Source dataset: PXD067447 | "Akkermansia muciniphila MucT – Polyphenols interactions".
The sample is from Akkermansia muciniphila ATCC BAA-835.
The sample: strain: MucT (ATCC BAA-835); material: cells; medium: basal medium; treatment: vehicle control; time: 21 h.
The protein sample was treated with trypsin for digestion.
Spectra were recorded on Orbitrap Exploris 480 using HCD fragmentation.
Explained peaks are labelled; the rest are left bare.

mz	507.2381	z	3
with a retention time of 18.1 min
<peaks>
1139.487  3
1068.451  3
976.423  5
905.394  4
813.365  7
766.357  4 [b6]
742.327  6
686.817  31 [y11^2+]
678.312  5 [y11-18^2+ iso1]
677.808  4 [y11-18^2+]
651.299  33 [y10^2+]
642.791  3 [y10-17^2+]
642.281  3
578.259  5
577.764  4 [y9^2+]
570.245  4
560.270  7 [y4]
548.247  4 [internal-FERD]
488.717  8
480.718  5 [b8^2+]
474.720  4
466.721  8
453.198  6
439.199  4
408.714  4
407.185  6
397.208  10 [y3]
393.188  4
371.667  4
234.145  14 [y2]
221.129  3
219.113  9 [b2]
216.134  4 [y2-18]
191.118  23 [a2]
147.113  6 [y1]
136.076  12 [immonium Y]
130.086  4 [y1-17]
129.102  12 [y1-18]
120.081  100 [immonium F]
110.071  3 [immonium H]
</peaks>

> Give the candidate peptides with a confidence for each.
FAFERDGHYYSK
Reliability: 99%
Alternatives: none